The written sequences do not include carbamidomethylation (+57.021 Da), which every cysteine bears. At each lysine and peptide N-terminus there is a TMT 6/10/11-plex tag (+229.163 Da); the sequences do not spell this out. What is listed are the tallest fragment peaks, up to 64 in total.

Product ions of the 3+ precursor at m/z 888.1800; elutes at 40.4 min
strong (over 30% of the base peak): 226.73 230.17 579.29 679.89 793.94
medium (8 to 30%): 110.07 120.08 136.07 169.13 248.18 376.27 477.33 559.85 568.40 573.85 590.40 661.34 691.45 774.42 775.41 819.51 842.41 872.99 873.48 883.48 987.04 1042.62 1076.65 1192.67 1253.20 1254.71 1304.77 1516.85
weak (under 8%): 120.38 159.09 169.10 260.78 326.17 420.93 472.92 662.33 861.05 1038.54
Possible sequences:
* SFDPIKPDIDSAVQTLTK (prob. 99%)
Elemental formula: C112[13C]12H203N24[15N]3O36
Monoisotopic mass: 2661.5198 Da
Precursor mass error: -0.6 ppm
Intensity explained: 62%
Backbone bonds with an ion: 10 of 17
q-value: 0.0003
Stretches of unproven order: S1-D3, P4-K6, P7-D8, I9-D10, S11-A12
Ion assignments: Imm-F 120.08 | tag ion 230.17 | internal DPI 326.17 | y1 376.27 | y2 477.33 | internal PIK 568.40 | b6++ 573.85 | b3 579.29 | y3 590.40 | b8++ 679.89 | y4 691.45 | b10++ 793.94 | y5 819.51 | b12++ 872.99 | b12++ isotope 873.48 | y15++ 1042.62 | y8 1076.65 | y10 1304.77 | y12 1516.85

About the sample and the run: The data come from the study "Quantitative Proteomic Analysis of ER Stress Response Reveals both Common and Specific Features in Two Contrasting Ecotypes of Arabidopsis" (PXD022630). Organism(s): Arabidopsis thaliana. Digested with trypsin. Spectra were acquired by HCD fragmentation; the instrument was Q Exactive.